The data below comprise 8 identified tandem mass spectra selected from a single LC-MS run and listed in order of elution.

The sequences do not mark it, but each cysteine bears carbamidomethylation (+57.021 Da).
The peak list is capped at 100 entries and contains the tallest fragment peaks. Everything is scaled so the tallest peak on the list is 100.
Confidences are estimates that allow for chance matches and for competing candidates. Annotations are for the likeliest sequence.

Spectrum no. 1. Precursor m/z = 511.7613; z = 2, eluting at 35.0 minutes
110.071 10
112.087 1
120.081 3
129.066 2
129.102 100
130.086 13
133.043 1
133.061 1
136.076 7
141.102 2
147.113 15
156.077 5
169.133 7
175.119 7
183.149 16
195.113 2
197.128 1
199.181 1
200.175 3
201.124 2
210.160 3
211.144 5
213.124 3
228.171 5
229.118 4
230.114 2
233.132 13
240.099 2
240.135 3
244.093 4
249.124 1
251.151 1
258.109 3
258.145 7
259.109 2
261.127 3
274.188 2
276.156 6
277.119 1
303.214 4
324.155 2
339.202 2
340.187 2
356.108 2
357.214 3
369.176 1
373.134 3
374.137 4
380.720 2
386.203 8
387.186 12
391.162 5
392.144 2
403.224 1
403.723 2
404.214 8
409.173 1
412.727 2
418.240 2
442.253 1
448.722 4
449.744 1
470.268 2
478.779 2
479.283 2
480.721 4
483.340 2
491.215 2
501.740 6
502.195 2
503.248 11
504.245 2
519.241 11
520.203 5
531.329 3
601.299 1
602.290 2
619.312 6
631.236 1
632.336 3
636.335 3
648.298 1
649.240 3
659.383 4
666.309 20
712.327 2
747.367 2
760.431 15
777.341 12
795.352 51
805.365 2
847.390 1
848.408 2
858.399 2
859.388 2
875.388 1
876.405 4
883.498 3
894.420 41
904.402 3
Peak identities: 147.113 [y1 +K], 276.156 [y2 +E], 404.214 [y3 +Q], 519.241 [y4 +D], 666.309 [y5 +F], 795.352 [y6 +E], 894.420 [y7 +V], 228.171 [b2 +KV], 357.214 [b3 +E], 619.312 [b5 +FD], 747.367 [b6 +Q], 876.405 [b7 +E], 129.102 [y1-H2O], 130.086 [y1-NH3], 258.145 [y2-H2O], 386.203 [y3-H2O], 387.186 [y3-NH3], 648.298 [y5-H2O], 777.341 [y6-H2O], 210.160 [b2-H2O], 211.144 [b2-NH3], 339.202 [b3-H2O], 340.187 [b3-NH3], 601.299 [b5-H2O], 858.399 [b7-H2O], 859.388 [b7-NH3], 200.175 [a2], 503.248 [precursor-NH3 2+], 201.124 [VE-CO internal], 229.118 [VE internal], 230.114 [QE-CO internal], 240.099 [QE-H2O internal], 244.093 [DQ internal], 249.124 [EF-CO internal], 258.109 [QE internal], 259.109 [EF-H2O internal], 277.119 [EF internal], 373.134 [DQE internal], 374.137 [EFD-H2O internal], 391.162 [FDQ internal], 392.144 [EFD internal], 491.215 [VEFD internal], 520.203 [EFDQ internal], 120.081 [immonium F]
Candidate peptides:
  KVEFDQEK	99%
Explained intensity: 69%
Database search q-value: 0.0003
Neutral mass: 1021.508 Da
Apparently also in the isolation window: M(+15.99)ITQIDRK, 2+, precursor 510.78. Ions: 261.127 [b2], 303.214 [y2], 418.240 [y3], 531.329 [y4], 659.383 [y5], 760.431 [y6]

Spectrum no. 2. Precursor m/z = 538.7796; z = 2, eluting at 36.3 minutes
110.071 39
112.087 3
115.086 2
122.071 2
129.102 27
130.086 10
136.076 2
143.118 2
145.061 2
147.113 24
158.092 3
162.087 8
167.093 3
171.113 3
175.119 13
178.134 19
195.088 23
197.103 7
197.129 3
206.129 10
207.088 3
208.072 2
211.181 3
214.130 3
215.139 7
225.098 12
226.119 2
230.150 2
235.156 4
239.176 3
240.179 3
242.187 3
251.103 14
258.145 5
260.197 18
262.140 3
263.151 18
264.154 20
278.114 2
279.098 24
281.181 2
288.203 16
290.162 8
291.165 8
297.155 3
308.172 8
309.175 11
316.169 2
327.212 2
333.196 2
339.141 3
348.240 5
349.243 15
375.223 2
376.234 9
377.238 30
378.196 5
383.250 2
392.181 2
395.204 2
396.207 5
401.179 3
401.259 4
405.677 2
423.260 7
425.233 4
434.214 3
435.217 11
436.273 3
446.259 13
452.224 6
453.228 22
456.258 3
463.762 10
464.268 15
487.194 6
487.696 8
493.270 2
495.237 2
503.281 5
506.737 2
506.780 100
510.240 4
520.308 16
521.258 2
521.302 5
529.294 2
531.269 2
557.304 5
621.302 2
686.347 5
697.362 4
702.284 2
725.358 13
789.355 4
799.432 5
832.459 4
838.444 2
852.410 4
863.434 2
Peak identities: 175.119 [y1 +R], 288.203 [y2 +L], 621.302 [y5 +GM(+15.99)E], 863.434 [y7 +IE], 214.130 [b2 +GR], 327.212 [b3 +I], 456.258 [b4 +E], 789.355 [b7 +GM(+15.99)E], 158.092 [y1-NH3], 557.304 [y5-CH4SO], 686.347 [y6-CH4SO], 799.432 [y7-CH4SO], 197.103 [b2-NH3], 725.358 [b7-CH4SO], 838.444 [b8-CH4SO], 506.780 [precursor-CH4SO 2+], 112.087 [immonium R-NH3]
Candidate peptides:
  GRIEGM(+15.99)ELR	90%
Explained intensity: 23%
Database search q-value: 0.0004
Neutral mass: 1075.545 Da

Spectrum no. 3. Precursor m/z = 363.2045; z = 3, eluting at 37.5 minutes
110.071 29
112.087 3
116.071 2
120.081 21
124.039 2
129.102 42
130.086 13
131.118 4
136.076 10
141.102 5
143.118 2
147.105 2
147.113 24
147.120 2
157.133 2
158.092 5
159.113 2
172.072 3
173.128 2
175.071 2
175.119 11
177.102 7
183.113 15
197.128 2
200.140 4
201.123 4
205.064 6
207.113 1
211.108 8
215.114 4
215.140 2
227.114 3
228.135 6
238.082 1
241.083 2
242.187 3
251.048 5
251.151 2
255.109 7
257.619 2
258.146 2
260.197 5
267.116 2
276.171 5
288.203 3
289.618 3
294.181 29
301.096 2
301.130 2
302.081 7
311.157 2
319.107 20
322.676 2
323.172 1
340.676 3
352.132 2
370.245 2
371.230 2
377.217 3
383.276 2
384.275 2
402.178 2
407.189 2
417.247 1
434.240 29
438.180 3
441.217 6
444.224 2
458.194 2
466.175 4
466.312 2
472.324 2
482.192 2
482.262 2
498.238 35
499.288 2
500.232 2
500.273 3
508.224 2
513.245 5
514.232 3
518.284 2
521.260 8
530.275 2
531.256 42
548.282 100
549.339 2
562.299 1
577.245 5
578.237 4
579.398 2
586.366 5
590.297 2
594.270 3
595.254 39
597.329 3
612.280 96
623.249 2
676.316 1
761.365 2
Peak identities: 147.113 [y1 +K], 260.197 [y2 +L], 518.284 [y4 +EE], 242.187 [b2 +KL], 370.245 [b3 +Q], 499.288 [b4 +E], 129.102 [y1-H2O], 130.086 [y1-NH3], 371.230 [y3-H2O], 500.273 [y4-H2O], 482.262 [b4-NH3]
Candidate peptides:
  KLQEAEELK	90%
Explained intensity: 13%
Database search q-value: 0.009
Neutral mass: 1086.592 Da

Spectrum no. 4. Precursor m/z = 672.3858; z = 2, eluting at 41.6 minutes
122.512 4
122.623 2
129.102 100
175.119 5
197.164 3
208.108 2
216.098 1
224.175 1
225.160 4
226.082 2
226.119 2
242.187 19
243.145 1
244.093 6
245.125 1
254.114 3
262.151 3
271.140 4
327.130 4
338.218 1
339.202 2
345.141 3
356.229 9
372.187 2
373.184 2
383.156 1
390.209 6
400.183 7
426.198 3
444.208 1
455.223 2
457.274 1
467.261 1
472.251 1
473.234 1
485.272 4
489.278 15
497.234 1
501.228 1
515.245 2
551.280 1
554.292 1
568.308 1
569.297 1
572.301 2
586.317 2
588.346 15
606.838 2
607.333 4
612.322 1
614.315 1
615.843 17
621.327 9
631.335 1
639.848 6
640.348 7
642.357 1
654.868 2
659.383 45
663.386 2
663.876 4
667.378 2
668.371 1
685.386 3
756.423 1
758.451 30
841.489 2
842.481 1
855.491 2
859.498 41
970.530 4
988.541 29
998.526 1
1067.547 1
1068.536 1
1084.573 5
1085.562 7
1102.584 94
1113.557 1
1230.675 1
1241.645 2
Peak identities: 175.119 [y1 +R], 262.151 [y2 +S], 390.209 [y3 +Q], 489.278 [y4 +V], 588.346 [y5 +V], 659.383 [y6 +A], 758.451 [y7 +V], 859.498 [y8 +T], 988.541 [y9 +E], 1102.584 [y10 +N], 1230.675 [y11 +K], 615.843 [y11 2+], 242.187 [b2 +LK], 356.229 [b3 +N], 485.272 [b4 +E], 586.317 [b5 +T], 685.386 [b6 +V], 756.423 [b7 +A], 855.491 [b8 +V], 245.125 [y2-NH3], 373.184 [y3-NH3], 472.251 [y4-NH3], 642.357 [y6-NH3], 841.489 [y8-H2O], 970.530 [y9-H2O], 1084.573 [y10-H2O], 1085.562 [y10-NH3], 606.838 [y11-H2O 2+], 607.333 [y11-NH3 2+], 224.175 [b2-H2O], 225.160 [b2-NH3], 338.218 [b3-H2O], 339.202 [b3-NH3], 467.261 [b4-H2O], 568.308 [b5-H2O], 569.297 [b5-NH3], 667.378 [b6-H2O], 457.274 [a4], 663.386 [precursor-H2O 2+], 663.876 [precursor-NH3 2+], 216.098 [QS internal], 226.082 [NE-H2O internal], 243.145 [KN internal], 244.093 [NE internal], 327.130 [NET-H2O internal], 345.141 [NET internal], 372.187 [KNE internal], 444.208 [NETV internal], 473.234 [KNET internal]
Candidate peptides:
  LKNETVAVVQSR	99%
Explained intensity: 70%
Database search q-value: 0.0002
Neutral mass: 1342.757 Da

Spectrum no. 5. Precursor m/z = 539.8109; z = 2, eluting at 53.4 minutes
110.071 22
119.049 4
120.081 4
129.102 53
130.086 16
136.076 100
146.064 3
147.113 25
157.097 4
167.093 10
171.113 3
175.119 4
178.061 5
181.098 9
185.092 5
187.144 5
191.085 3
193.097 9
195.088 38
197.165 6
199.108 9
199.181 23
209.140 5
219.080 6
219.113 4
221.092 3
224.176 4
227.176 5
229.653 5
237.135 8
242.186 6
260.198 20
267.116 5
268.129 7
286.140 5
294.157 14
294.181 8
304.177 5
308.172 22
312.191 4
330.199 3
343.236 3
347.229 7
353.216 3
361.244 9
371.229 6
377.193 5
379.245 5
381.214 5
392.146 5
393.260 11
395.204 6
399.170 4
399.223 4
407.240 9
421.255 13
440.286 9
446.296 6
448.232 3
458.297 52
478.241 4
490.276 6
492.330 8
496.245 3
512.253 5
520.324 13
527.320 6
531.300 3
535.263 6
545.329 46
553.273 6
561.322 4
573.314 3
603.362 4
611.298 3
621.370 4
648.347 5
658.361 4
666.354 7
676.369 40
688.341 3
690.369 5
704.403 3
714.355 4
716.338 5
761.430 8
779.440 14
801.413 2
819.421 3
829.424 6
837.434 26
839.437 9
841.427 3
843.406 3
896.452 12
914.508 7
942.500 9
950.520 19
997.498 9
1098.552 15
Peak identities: 147.113 [y1 +K], 260.198 [y2 +L], 347.229 [y3 +S], 446.296 [y4 +V], 561.322 [y5 +D], 690.369 [y6 +E], 837.434 [y7 +F], 950.520 [y8 +L], 242.186 [b2 +KL], 819.421 [b7], 129.102 [y1-H2O], 130.086 [y1-NH3], 330.199 [y3-NH3], 224.176 [b2-H2O], 801.413 [b7-H2O], 914.508 [b8-H2O], 531.300 [precursor-NH3 2+], 120.081 [immonium F]
Candidate peptides:
  KLFEDVSLK	99%
Explained intensity: 21%
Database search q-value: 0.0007
Neutral mass: 1077.607 Da

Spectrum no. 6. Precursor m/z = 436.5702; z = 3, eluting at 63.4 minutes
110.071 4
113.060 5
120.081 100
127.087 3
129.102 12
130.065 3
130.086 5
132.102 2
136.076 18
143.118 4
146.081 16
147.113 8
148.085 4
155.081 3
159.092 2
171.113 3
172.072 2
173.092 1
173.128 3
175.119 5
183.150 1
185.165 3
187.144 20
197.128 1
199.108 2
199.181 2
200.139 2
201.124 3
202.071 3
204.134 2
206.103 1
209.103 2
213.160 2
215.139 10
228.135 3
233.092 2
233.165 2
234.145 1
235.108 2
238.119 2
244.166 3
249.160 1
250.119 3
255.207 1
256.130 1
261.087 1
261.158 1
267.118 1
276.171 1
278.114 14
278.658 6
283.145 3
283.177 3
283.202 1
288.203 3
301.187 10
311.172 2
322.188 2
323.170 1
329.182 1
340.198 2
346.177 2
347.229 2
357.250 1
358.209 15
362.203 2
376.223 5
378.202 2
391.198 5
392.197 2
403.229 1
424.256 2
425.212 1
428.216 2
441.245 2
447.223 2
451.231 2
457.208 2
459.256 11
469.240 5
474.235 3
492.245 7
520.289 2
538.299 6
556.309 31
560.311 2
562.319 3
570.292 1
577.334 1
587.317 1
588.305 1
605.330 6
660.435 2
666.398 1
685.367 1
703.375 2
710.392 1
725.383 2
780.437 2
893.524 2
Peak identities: 147.113 [y1 +K], 204.134 [y2 +G], 301.187 [y3 +P], 358.209 [y4 +G], 459.256 [y5 +T], 556.309 [y6 +P], 278.658 [y6 2+], 703.375 [y7 +F], 215.139 [b2 +TI], 378.202 [b3 +Y], 492.245 [b4 +N], 605.330 [b5 +L], 129.102 [y1-H2O], 130.086 [y1-NH3], 283.177 [y3-H2O], 340.198 [y4-H2O], 441.245 [y5-H2O], 538.299 [y6-H2O], 685.367 [y7-H2O], 197.128 [b2-H2O], 474.235 [b4-H2O], 587.317 [b5-H2O], 588.305 [b5-NH3], 187.144 [a2], 577.334 [a5], 127.087 [GP-CO internal], 155.081 [GP internal], 171.113 [PT-CO internal], 199.108 [PT internal], 200.139 [NL-CO internal], 228.135 [NL internal], 233.165 [LF-CO internal], 238.119 [PTG-H2O internal], 250.119 [YN-CO internal], 256.130 [PTG internal], 261.158 [LF internal], 278.114 [YN internal], 346.177 [FPT internal], 391.198 [IYN internal], 120.081 [immonium F], 136.076 [immonium Y]
Candidate peptides:
  TIYNLFPTGPGK	99%
Explained intensity: 69%
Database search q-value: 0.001
Neutral mass: 1306.689 Da

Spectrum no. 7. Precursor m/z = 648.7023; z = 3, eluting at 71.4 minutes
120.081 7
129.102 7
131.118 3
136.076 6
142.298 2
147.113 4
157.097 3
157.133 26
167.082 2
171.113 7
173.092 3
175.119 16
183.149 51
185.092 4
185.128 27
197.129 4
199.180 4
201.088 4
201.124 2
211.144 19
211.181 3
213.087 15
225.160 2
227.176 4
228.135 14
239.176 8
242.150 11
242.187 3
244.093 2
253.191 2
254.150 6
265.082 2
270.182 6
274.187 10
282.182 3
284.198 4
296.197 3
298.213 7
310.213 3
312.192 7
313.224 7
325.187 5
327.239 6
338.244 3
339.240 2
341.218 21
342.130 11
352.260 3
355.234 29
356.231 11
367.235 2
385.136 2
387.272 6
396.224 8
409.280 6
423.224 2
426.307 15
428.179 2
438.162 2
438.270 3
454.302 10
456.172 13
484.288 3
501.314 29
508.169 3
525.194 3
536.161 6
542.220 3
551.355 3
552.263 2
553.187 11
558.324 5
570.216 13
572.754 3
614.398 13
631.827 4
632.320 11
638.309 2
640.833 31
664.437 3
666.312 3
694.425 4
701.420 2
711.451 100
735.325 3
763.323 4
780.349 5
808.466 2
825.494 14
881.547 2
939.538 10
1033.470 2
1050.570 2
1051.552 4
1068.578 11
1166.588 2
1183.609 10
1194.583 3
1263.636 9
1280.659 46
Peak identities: 175.119 [y1 +R], 274.187 [y2 +V], 387.272 [y3 +I], 501.314 [y4 +N], 614.398 [y5 +I], 711.451 [y6 +P], 356.231 [y6 2+], 825.494 [y7 +N], 939.538 [y8 +N], 1068.578 [y9 +E], 1183.609 [y10 +D], 1280.659 [y11 +P], 640.833 [y11 2+], 185.128 [b2 +AL], 298.213 [b3 +I], 355.234 [b4 +G], 454.302 [b5 +V], 551.355 [b6 +P], 664.437 [b7 +I], 484.288 [y4-NH3], 694.425 [y6-NH3], 808.466 [y7-NH3], 1050.570 [y9-H2O], 1051.552 [y9-NH3], 1166.588 [y10-NH3], 1263.636 [y11-NH3], 631.827 [y11-H2O 2+], 632.320 [y11-NH3 2+], 157.133 [a2], 327.239 [a4], 426.307 [a5], 129.102 [GV-CO internal], 157.097 [GV internal], 171.113 [IG internal], 183.149 [PI-CO internal], 185.092 [PD-CO internal], 197.129 [VP internal], 199.180 [LI-CO internal], 211.144 [PI internal], 213.087 [PD internal], 227.176 [LI internal], 228.135 [IN internal], 244.093 [EN internal], 254.150 [GVP internal], 270.182 [IGV internal], 284.198 [LIG internal], 310.213 [VPI internal], 325.187 [NPI internal], 341.218 [INI internal], 342.130 [PDE internal], 367.235 [IGVP internal], 423.224 [PIPD internal], 438.270 [PINI internal], 456.172 [PDEN internal], 552.263 [PIPDE internal], 570.216 [PDENN internal], 666.312 [PIPDEN internal]
Candidate peptides:
  ALIGVPIPDENNPINIVR	99%
Explained intensity: 80%
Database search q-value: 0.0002
Neutral mass: 1943.085 Da

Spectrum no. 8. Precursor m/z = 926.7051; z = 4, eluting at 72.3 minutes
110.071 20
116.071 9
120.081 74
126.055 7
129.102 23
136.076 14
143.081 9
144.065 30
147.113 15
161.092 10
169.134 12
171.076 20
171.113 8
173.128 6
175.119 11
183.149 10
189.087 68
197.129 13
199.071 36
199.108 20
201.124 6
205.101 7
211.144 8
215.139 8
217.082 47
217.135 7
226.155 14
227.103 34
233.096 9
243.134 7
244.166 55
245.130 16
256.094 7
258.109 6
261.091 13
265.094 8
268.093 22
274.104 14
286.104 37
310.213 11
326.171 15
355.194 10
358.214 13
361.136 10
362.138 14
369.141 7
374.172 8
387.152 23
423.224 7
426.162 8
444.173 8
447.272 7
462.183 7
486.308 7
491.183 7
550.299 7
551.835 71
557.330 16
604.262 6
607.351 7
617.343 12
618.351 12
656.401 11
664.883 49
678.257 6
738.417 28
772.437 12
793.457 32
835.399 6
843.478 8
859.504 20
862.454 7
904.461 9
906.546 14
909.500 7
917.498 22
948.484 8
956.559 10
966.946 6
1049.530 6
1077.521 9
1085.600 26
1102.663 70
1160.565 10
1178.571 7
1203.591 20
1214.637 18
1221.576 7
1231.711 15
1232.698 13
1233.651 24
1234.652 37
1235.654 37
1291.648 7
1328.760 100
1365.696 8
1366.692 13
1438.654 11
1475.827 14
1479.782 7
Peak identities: 147.113 [y1 +K], 244.166 [y2 +P], 557.330 [y5 +AIE], 656.401 [y6 +V], 793.457 [y7 +H], 906.546 [y8 +I], 1102.663 [y10 +PV], 551.835 [y10 2+], 1231.711 [y11 +E], 1328.760 [y12 +P], 664.883 [y12 2+], 1475.827 [y13 +F], 738.417 [y13 2+], 217.082 [b2 +DT], 462.183 [b5 +STG], 678.257 [b7 +DT], 129.102 [y1-H2O], 226.155 [y2-H2O], 355.194 [y3-H2O], 607.351 [y11-H2O 2+], 199.071 [b2-H2O], 286.104 [b3-H2O], 387.152 [b4-H2O], 444.173 [b5-H2O], 189.087 [a2], 169.134 [PV-CO internal], 171.113 [VA internal], 173.128 [LS-CO internal], 183.149 [PI-CO internal], 197.129 [PV internal], 199.108 [PE-CO internal], 201.124 [LS internal], 205.101 [TM-CO internal], 211.144 [PI internal], 215.139 [TL internal], 217.135 [FP-CO internal], 227.103 [PE internal], 233.096 [TM internal], 243.134 [LE internal], 245.130 [FP internal], 256.094 [TGD-H2O internal], 261.091 [ME internal], 274.104 [TGD internal], 310.213 [PIV internal], 326.171 [EPV internal], 361.136 [STGD internal], 362.138 [ETM internal], 374.172 [EFP internal], 423.224 [PEPV internal], 447.272 [HPIV internal], 491.183 [ETME internal], 110.071 [immonium H], 120.081 [immonium F]
Candidate peptides:
  DTSTGDTLSDDAHPIVLETMEFPEPVIHVAIEPK	90%
Explained intensity: 66%
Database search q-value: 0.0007
Neutral mass: 3702.791 Da

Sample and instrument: Digestion was done with trypsin. Instrument: Orbitrap Exploris 480, HCD.